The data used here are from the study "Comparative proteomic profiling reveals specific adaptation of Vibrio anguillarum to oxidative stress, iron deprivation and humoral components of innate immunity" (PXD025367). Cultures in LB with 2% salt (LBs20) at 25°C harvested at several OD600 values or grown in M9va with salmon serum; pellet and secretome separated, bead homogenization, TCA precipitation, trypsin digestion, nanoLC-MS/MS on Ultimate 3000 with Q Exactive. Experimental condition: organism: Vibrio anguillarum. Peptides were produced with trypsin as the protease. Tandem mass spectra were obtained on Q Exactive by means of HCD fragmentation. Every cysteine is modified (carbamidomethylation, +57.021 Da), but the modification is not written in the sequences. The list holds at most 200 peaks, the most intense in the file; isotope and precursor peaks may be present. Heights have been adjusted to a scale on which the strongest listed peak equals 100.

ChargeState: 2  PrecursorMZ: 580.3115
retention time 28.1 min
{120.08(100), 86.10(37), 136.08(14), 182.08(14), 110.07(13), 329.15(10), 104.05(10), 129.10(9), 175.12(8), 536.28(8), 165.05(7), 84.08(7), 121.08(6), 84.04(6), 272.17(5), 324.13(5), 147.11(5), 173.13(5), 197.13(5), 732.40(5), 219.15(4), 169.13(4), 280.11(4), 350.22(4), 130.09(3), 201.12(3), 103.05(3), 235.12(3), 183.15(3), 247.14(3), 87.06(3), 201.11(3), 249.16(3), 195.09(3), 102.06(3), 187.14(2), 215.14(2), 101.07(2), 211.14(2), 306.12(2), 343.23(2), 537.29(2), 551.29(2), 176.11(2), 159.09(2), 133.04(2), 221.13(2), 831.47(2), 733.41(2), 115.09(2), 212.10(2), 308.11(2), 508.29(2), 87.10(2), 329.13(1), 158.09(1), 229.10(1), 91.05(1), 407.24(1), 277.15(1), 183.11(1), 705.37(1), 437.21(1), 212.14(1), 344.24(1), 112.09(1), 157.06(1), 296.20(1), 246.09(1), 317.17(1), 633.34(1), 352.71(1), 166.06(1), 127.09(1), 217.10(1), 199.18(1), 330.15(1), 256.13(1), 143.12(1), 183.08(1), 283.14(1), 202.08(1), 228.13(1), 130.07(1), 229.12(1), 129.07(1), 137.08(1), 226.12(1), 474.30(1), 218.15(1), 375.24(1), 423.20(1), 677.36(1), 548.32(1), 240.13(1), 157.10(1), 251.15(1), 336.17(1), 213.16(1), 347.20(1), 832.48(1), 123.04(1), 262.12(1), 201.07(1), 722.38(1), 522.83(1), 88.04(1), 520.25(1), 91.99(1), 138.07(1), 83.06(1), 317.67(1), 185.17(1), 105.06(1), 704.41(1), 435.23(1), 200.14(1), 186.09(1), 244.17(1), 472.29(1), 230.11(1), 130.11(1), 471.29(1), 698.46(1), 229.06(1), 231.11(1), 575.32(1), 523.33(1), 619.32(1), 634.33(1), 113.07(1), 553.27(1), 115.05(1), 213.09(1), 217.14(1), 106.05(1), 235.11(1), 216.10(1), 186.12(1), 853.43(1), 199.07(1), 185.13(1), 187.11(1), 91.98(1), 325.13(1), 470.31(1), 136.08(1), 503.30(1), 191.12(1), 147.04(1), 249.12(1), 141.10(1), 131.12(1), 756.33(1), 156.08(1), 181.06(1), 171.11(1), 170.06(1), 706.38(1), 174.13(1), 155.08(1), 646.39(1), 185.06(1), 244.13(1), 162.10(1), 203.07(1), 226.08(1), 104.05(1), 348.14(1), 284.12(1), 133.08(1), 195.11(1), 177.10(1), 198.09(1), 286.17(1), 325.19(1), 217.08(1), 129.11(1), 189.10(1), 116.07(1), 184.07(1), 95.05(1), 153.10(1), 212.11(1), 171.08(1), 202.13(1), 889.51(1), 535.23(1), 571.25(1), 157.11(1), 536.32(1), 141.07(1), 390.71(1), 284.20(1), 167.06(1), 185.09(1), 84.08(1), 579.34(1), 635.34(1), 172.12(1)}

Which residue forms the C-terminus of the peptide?
Tyrosine (Y).

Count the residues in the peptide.
It contains 10 residues.

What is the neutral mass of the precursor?
Applying (m/z − 1.00728) × 2 yields 1158.608 Da.

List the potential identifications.
VLHGEPVVFY (secure, 99%)

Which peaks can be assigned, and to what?
E-H2O immonium at 84.04, L/I immonium at 86.10, L/I immonium isotope at 87.10, E immonium at 102.06, H immonium at 110.07, F immonium at 120.08, F immonium isotope at 121.08, Y immonium at 136.08, Y immonium isotope at 137.08, int. PV-CO at 169.13, y1 at 182.08, y1 isotope at 183.08, a2 at 185.17, int. HG at 195.09, int. PV at 197.13, b2 at 213.16, int. VF-CO at 219.15, int. VF at 247.14, int. LH at 251.15, int. GEP at 284.12, int. PVV at 296.20, int. HGE-H2O at 306.12, b6^2 at 317.17, b6^2 isotope at 317.67, int. HGE at 324.13, int. HGE isotope at 325.13, y2 at 329.15, y2 isotope at 330.15, b3 at 350.22, b4 at 407.24, int. LHGE at 437.21, a5 at 508.29, b5 at 536.28, b5 isotope at 537.29, b6 at 633.34, b6 isotope at 634.33, b6 2nd isotope at 635.34, a7 at 704.41, b7 at 732.40, b7 isotope at 733.41, b8 at 831.47, b8 isotope at 832.48

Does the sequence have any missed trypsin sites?
None.